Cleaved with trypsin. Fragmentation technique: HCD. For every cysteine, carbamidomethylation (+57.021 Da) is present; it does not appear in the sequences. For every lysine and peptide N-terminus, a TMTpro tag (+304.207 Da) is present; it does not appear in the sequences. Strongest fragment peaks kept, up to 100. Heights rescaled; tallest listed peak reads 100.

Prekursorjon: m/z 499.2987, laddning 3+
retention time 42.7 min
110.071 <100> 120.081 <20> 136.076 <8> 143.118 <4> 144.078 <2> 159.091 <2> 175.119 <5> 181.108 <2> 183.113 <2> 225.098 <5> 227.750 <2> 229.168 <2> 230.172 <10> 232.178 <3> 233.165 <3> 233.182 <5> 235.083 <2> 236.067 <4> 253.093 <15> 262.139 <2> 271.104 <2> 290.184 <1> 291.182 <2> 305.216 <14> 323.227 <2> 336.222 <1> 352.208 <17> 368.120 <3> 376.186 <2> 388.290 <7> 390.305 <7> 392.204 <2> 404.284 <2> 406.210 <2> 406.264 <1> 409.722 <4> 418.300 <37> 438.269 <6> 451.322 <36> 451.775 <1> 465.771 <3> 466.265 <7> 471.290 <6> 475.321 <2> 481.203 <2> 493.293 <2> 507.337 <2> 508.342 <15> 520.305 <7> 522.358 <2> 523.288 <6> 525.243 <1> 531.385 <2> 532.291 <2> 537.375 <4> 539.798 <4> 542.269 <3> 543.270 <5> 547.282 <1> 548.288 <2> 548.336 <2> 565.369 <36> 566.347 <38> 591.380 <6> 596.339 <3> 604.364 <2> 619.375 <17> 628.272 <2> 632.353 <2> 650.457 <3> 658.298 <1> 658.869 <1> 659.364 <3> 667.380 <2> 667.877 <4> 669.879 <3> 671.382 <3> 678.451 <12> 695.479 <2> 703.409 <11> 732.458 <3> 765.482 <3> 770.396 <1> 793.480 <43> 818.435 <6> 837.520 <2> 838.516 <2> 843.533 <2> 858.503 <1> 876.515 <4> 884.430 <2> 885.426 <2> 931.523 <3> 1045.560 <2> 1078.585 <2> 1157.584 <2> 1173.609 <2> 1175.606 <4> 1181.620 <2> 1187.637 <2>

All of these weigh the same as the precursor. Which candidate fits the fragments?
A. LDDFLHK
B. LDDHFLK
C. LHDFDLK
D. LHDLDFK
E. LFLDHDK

E. Per candidate, the matched b and y ions number 6 for A, 6 for B, 6 for C, 6 for D and 17 for E.

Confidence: confident
Fragment ions: 110.071 imm. H, 120.081 imm. F, 225.098 internal-DH-CO, 253.093 internal-DH, 305.216 tag ion, 352.208 y3 2+, 368.120 internal-DHD, 376.186 internal-FLD, 390.305 a1, 409.722 y4 2+, 418.300 b1, 451.322 y1, 465.771 b5 2+, 466.265 y5 2+, 481.203 internal-LDHD, 493.293 p-H2O 3+, 523.288 b6 2+, 537.375 a2, 539.798 y6 2+, 548.336 y2-H2O, 565.369 b2, 566.347 y2, 650.457 a3, 678.451 b3, 703.409 y3, 765.482 a4, 793.480 b4, 818.435 y4, 931.523 y5, 1045.560 b6, 1078.585 y6